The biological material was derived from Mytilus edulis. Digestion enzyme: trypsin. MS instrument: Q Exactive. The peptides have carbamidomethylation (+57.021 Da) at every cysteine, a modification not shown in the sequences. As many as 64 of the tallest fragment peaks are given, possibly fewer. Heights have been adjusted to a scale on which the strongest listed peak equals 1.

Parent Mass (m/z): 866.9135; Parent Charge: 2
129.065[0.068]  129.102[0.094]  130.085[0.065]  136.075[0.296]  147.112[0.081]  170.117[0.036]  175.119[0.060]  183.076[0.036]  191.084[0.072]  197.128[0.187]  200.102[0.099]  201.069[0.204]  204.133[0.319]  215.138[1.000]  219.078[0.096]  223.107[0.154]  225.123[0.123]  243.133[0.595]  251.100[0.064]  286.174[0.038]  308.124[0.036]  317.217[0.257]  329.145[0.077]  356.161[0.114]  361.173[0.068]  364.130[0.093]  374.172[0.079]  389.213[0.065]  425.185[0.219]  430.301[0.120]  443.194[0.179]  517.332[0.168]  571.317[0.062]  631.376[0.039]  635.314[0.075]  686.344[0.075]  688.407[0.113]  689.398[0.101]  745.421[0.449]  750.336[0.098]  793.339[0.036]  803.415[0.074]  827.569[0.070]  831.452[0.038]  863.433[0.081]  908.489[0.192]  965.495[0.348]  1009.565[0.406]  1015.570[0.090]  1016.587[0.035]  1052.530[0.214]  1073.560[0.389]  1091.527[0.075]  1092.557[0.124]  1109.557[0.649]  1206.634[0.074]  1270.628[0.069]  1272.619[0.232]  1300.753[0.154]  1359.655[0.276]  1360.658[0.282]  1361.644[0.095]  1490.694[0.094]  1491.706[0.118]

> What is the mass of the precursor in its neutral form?
Applying (m/z − 1.00728) × 2 yields 1731.812 Da.

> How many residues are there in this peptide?
17 amino acid residues.

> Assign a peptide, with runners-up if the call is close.
EIMSYGSGYGGNSLLGK
Confidence: secure, 99%

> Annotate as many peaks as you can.
y1-H2O: 129.102
y1-NH3: 130.085
immonium Y: 136.075
y1: 147.112
internal MS-CO: 191.084
internal MS-H2O: 201.069
y2: 204.133
a2: 215.138
internal MS: 219.078
internal SY-CO: 223.107
b2-H2O: 225.123
b2: 243.133
internal SY: 251.100
internal SYG: 308.124
y3: 317.217
b3-H2O: 356.161
b3: 374.172
y4: 430.301
b4-H2O: 443.194
y5: 517.332
y6: 631.376
y8: 745.421
y9: 908.489
y10: 965.495
y11: 1052.530
y12: 1109.557
y13: 1272.619
y14: 1359.655
y14 13C: 1360.658
y15: 1490.694
y15 13C: 1491.706